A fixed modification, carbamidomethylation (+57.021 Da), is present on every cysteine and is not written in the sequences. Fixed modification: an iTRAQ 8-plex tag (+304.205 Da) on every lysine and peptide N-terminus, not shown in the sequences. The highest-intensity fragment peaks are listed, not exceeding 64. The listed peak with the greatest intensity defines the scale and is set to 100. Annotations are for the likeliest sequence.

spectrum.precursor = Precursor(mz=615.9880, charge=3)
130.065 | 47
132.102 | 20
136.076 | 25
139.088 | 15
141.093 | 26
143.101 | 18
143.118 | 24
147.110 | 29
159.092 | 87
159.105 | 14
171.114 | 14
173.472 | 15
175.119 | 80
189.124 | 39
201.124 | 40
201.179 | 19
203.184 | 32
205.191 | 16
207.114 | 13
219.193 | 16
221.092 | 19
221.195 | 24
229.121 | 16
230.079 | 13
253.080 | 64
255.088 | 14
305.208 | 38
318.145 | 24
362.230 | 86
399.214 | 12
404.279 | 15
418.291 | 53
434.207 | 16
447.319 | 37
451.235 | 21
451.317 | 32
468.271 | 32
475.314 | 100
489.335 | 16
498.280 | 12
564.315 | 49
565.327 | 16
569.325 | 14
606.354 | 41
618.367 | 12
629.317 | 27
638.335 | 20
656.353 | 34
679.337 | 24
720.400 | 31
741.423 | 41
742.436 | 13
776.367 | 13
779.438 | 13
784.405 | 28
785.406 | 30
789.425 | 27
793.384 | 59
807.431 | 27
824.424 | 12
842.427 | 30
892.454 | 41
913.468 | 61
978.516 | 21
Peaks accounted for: [(175.119, "y1 +R"), (451.235, "y3 +FE"), (564.315, "y4 +I"), (679.337, "y5 +D"), (793.384, "y6 +N"), (892.454, "y7 +V"), (362.230, "b1 +G"), (475.314, "b2 +I"), (606.354, "b3 +M"), (720.400, "b4 +N"), (807.431, "b5 +S"), (434.207, "y3-NH3"), (776.367, "y6-NH3"), (789.425, "b5-H2O"), (447.319, "a2"), (779.438, "a5")]
Assignment: GIMNSFVNDIFER
Reliability: 0.99
Modified residues: only the fixed ones
Formula: C75[13C]7H128N21[15N]O24S
Error: +1.3 ppm
Cleavages seen: 11 of 12

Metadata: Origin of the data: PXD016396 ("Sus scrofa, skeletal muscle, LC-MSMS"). In terms of species, the sample is from Sus scrofa domesticus. Conditions of this sample: run type: fraction series; strain: Duroc x Landrace x Large White crossbred; material: longissimus dorsi skeletal muscle; multiplexed diets: control (1.31% lysine), lysine deficiency (0.83% lysine), lysine rescue, pooled reference; fraction: 8. Protein cleavage by trypsin. Instrument: Orbitrap Fusion (fragmentation by HCD).